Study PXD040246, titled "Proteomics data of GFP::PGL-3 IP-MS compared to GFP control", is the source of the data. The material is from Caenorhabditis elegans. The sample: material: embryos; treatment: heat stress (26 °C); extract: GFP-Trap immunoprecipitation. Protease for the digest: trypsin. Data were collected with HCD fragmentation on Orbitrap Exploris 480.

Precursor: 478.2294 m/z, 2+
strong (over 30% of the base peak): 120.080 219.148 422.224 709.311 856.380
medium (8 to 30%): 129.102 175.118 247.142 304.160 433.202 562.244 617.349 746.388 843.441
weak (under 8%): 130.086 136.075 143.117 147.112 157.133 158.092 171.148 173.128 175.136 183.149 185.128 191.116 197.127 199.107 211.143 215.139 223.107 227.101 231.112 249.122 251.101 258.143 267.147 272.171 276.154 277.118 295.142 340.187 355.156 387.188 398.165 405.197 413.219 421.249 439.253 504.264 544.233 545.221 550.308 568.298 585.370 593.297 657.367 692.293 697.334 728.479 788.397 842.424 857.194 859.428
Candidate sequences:
1. VFFEEER (99%)
Modifications: none
Elemental formula: C44H62N10O14
Theoretical neutral mass: 954.4447 Da
Share of listed intensity explained: 64%
Backbone bonds with an ion: 6 of 6
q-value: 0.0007
Protein match: Protein lin-9 (lin-9, P30630)
Position in protein: 278-284
Organism: Caenorhabditis elegans
Residues whose order the peaks leave open: none
Peak annotations: 120.08: Imm-F, 158.09: y1-17, 175.12: y1, 219.15: a2, 247.14: b2, 249.12: FE-28 internal, 267.15: FF-28 internal, 277.12: FE internal, 295.14: FF internal, 304.16: y2, 355.16: y5^2, 433.20: y3, 544.23: y4-18, 545.22: y4-17, 562.24: y4, 709.31: y5, 856.38: y6